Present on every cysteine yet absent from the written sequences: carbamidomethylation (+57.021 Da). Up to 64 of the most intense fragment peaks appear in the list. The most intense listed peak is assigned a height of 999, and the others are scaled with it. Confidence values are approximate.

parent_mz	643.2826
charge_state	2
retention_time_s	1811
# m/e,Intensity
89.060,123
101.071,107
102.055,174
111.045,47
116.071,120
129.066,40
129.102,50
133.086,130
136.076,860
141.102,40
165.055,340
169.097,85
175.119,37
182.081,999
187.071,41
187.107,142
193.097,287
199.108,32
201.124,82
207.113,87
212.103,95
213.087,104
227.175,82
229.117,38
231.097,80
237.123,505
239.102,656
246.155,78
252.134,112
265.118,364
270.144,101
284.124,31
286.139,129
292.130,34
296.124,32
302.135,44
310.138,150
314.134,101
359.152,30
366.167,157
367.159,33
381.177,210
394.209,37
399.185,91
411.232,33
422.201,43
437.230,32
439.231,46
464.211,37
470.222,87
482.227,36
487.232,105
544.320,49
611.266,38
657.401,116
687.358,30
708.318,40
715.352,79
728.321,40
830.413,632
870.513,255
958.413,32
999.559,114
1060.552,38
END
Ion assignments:
ion	m/z
y1	182.081
y2	239.102
y3	310.138
y6	611.266
y7	708.318
b2	265.118
b3	366.167
y3-H2O	292.130
b7-H2O	728.321
b9-H2O	958.413
a2	237.123
internal AG-CO	101.071
internal AG	129.066
internal PA-CO	141.102
internal PA	169.097
internal TP	199.108
internal PD	213.087
internal TE	231.097
internal PAT-H2O	252.134
internal PAT	270.144
internal DPA	284.124
internal TPD-H2O	296.124
internal ATE	302.135
internal TPD	314.134
internal TEAG	359.152
internal PDPA	381.177
internal PATE	399.185
internal PATEA	470.222
internal PDPAT	482.227
E immonium	102.055
Y immonium	136.076
Possible identities:
1) TYTPDPATEAGY | 0.99
Mods: none
Elemental formula: C57H80N12O22
Monoisotopic mass: 1284.5510 Da
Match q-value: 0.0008
Taxon: Caulobacter vibrioides
Precursor neutral mass: 1284.551 Da

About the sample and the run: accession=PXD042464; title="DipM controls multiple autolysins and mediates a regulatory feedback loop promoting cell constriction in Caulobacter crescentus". The sample was obtained from Caulobacter vibrioides. Conditions of this sample: strain: NA1000 derivative; material: cells; extract: anti-FLAG co-immunoprecipitation after formaldehyde crosslinking. Digestion enzyme: trypsin. Spectra from Q Exactive Plus, fragmentation method HCD.